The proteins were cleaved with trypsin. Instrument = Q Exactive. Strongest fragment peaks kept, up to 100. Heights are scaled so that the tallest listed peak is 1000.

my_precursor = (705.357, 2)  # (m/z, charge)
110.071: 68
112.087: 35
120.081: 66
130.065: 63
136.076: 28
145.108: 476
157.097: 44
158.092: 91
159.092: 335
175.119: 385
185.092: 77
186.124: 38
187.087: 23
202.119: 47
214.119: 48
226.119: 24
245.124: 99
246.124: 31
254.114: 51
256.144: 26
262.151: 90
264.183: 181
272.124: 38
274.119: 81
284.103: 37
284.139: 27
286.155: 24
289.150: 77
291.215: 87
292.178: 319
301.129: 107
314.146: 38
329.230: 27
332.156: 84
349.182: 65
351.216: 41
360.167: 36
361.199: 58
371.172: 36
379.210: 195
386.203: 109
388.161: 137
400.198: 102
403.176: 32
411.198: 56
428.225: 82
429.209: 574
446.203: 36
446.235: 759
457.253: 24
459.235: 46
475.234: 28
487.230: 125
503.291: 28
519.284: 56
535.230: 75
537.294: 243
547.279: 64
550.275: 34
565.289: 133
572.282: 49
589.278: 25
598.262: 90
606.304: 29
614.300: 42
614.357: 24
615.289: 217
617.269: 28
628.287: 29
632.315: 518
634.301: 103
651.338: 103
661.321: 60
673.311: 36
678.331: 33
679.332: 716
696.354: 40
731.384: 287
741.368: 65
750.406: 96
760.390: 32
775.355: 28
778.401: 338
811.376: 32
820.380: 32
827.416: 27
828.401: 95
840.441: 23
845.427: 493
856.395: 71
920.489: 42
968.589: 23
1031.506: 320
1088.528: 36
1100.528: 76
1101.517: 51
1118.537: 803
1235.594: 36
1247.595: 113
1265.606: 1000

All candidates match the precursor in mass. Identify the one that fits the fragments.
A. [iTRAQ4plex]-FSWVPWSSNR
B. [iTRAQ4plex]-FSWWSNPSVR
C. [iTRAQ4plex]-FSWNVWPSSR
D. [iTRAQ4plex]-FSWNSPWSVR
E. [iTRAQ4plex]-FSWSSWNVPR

Answer: C
Count of matched b and y ions: 8 for A, 8 for B, 15 for C, 10 for D and 8 for E.

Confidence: 0.99
Peak identities: immonium R-NH3 = 112.087, immonium F = 120.081, cleaved tag = 145.108, int. PS-CO = 157.097, y1-NH3 = 158.092, immonium W = 159.092, y1 = 175.119, int. PS = 185.092, int. NV-CO = 186.124, int. NV = 214.119, y2-NH3 = 245.124, int. SW-CO = 246.124, int. PSS-H2O = 254.114, int. WP-CO = 256.144, y2 = 262.151, a1 = 264.183, int. PSS = 272.124, int. SW = 274.119, int. WP = 284.139, int. VW = 286.155, b1 = 292.178, int. WN = 301.129, y3-NH3 = 332.156, y3 = 349.182, a2 = 351.216, b2-H2O = 361.199, int. WPS = 371.172, b2 = 379.210, int. SWN = 388.161, int. WNV = 400.198, y4-H2O = 428.225, y4-NH3 = 429.209, y4 = 446.235, int. SWNV = 487.230, a3 = 537.294, b3-H2O = 547.279, b3 = 565.289, y5-H2O = 614.300, y5-NH3 = 615.289, y5 = 632.315, a4 = 651.338, b4-H2O = 661.321, b4 = 679.332, parent-H2O++ = 696.354, y6 = 731.384, a5 = 750.406, b5-H2O = 760.390, b5 = 778.401, y7-H2O = 827.416, y7-NH3 = 828.401, y7 = 845.427, y8 = 1031.506, y9-H2O = 1100.528, y9-NH3 = 1101.517, y9 = 1118.537, b9 = 1235.594